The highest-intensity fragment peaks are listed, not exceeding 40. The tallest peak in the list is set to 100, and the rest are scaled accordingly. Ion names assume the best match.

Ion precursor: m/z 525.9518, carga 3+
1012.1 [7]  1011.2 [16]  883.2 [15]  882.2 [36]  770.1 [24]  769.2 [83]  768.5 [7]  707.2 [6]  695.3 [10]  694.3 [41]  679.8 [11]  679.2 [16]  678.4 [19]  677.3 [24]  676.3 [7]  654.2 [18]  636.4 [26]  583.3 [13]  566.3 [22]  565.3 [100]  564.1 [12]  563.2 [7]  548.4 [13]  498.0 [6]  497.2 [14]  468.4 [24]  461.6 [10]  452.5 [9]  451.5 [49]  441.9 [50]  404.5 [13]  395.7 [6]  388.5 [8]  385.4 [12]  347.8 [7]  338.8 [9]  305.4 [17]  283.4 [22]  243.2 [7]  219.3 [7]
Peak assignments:
* 565.3 = y2
* 769.2 = b4
* 441.9 = b5++
* 451.5 = y1
* 694.3 = y3
* 882.2 = b5
* 636.4 = b3-H2O
* 468.4 = b1
* 770.1 = b4 iso1
* 677.3 = y3-NH3
* 566.3 = y2 iso1
* 654.2 = b3
* 883.2 = b5 iso1
* 497.2 = y6++ or b6-H2O++
* 404.5 = y4++
* 583.3 = b2
* 385.4 = b4++
* 695.3 = y3 iso1
* 461.6 = y5++
* 452.5 = y1 iso1
* 347.8 = y3++
* 676.3 = y3-H2O
* 563.2 = b7++
Top hit: [+304.2054]-YDADLENK[+304.2054]
Match confidence: 99%
Cleavages seen: 7 of 7; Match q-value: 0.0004; Neutral mass: 1574.834 Da; Residues whose order the peaks leave open: none

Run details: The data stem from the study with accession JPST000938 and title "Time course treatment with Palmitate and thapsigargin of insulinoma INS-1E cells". Material from Rattus rattus was analysed. Sample details: material: INS-1E insulinoma cells; strain: INS-1E. Protein digestion was performed with trypsin. Spectra from LTQ Orbitrap Velos, fragmentation method CID. The fragment scans are low resolution (about ±0.5 m/z).